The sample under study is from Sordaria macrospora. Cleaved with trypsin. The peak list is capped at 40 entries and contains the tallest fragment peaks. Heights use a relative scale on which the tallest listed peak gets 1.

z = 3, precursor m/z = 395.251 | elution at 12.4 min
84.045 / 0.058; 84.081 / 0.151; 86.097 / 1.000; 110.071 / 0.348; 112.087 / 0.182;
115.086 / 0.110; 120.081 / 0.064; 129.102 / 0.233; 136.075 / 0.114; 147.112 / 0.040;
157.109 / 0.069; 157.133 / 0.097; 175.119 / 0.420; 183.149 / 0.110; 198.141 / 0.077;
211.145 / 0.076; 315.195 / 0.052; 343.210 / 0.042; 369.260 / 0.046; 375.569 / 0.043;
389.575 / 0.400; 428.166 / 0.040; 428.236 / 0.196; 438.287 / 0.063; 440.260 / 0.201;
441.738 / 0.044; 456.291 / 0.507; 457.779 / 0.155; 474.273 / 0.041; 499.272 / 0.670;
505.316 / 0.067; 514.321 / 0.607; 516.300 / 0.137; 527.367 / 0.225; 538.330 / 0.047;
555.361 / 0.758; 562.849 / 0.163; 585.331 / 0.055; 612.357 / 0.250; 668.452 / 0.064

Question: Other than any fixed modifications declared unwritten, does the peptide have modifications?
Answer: No, none to report.

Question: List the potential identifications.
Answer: RLVSVLANRR (99%)

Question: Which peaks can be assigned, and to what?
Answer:
- immonium L/I, 86.097
- immonium R-NH3, 112.087
- y1-H2O, 157.109
- y1, 175.119
- y5^2, 315.195
- b3, 369.260
- p-NH3^3, 389.575
- y3-NH3, 428.236
- b4, 456.291
- y8^2, 457.779
- y4-NH3, 499.272
- b9^2, 505.316
- y9^2, 514.321
- y4, 516.300
- a5, 527.367
- b5-NH3, 538.330
- b5, 555.361
- y5-NH3, 612.357

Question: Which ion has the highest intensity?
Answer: The signal at m/z 86.097 corresponds to immonium L/I, namely the immonium ion of leucine or isoleucine.

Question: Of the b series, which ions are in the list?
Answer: b3, b4, b5 and b9.